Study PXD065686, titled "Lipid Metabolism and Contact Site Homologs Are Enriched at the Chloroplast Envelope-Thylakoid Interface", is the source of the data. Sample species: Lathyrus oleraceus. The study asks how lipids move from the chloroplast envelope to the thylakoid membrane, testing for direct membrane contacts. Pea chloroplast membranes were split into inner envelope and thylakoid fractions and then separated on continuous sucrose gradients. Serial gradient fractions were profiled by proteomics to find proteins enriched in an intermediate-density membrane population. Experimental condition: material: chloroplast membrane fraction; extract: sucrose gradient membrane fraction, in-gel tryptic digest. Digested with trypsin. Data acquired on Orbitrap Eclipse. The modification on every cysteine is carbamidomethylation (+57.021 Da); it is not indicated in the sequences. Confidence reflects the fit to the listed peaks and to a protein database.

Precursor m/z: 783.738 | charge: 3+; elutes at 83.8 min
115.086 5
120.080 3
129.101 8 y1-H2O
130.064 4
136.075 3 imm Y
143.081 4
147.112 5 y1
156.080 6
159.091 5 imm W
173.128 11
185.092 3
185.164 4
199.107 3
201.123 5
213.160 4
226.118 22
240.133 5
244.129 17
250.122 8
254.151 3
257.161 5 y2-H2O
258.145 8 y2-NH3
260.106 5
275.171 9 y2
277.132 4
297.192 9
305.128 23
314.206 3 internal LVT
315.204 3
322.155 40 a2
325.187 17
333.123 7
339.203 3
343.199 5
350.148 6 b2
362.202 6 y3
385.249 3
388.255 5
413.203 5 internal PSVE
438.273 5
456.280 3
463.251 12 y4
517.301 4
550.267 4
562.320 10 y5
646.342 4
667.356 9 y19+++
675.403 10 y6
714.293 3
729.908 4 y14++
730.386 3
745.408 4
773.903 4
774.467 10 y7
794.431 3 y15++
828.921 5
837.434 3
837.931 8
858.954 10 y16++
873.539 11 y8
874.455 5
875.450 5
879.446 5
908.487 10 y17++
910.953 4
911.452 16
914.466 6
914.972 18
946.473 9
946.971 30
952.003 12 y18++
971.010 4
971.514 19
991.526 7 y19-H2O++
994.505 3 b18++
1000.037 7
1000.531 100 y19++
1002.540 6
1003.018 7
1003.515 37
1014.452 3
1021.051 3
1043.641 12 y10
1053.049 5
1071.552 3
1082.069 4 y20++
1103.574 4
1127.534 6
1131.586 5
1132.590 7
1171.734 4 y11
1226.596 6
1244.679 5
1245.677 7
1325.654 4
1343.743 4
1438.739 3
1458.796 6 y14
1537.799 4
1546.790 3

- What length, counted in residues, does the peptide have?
  Number of residues: 21.

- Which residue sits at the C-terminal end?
  K (lysine).

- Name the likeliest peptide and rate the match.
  {"WYPSVEEGN(+0.98)DKGIVVLVTSQK": "highly likely"}